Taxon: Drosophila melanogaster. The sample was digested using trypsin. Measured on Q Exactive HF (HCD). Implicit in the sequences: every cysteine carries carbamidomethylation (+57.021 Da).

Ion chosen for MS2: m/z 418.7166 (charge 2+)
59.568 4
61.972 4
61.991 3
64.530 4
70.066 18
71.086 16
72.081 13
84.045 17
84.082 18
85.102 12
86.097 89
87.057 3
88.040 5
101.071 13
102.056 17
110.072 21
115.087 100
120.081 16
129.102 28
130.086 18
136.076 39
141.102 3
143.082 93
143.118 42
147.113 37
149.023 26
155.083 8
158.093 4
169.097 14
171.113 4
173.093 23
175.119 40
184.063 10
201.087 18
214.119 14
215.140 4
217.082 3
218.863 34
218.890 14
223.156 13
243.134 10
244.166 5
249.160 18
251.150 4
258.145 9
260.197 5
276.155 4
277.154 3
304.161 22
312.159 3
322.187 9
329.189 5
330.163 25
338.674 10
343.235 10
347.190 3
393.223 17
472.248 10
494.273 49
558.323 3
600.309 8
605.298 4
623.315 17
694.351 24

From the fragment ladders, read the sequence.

Precursor m/z = 418.7166, charge = 2+, neutral mass = 835.419 Da.

Reading the y ions from the C-terminus, with water plus a proton (19.018) as the start:
y1 175.119: +156.101 = R
y2 322.187: +147.068 = F
y3 393.223: +71.036 = A
y4 494.273: +101.050 = T
y5 623.315: +129.042 = E
y6 694.351: +71.036 = A
From the final y ion to the full peptide (MH+): 142.07 = a gap consistent with A + A

Take a proton (1.007) as the start and read the b series from the N-terminus:
b2 143.082: +142.075 = a gap consistent with A + A
b3 214.119: +71.037 = A

Reading, N- to C-terminus: [gap 142.075]AETAFR (unresolved stretches are given as masses).

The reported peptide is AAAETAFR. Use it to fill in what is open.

142.075 Da is AA, whose residues add up to 142.074.
Total: 835.419 Da calculated, 835.419 Da from the precursor.

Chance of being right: 99%
Assigned peaks:
84.045	imm. E-H2O
102.056	imm. E
115.087	a2
120.081	imm. F
143.082	b2
158.093	y1-NH3
175.119	y1
214.119	b3
312.159	y5^2+
322.187	y2
338.674	y6-H2O^2+
393.223	y3
494.273	y4
623.315	y5
694.351	y6